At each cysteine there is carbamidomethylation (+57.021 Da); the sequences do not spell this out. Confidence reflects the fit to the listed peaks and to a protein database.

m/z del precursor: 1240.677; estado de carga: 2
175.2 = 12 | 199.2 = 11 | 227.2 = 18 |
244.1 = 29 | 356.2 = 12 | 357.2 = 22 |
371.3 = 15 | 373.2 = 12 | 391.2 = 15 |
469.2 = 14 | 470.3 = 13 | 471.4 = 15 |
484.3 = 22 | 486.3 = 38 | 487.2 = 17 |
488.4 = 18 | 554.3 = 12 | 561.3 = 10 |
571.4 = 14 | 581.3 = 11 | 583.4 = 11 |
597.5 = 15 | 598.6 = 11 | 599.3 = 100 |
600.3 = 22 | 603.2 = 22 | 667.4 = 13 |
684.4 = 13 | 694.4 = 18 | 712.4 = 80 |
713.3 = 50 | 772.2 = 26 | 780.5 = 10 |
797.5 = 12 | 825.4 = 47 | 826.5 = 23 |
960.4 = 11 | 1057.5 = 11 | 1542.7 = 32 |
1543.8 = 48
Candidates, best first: {"IIDGAELLIPMAGLINKDDELAR": "high, 90%"}
Modifications: none; Elemental formula: C109H186N28O35S; Calculated mass: 2479.3356 Da; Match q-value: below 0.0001; Order taken from the database: D3-E6, P10-I15, N16-D18, E20-A22
Annotation: y1 175.2, y4 488.4, y5 603.2, y8 960.4, y14 1542.7, y14^2 772.2, b2 227.2, b6 599.3, b7 712.4, b8 825.4, y4-NH3 471.4, b6-H2O 581.3, b7-H2O 694.4, a2 199.2, a4 371.3, a6 571.4, a7 684.4, a8 797.5, b6 M+1 600.3, b8 M+1 826.5

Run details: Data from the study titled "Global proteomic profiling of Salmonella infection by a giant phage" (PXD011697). The analysed material came from Salmonella phage SPN3US. Conditions of this sample: material: cells; medium: M9CA medium with glucose. Enzyme used for proteolysis: trypsin. Spectra were acquired on Orbitrap Fusion Lumos. Expect fragment mass errors of up to 0.5 m/z.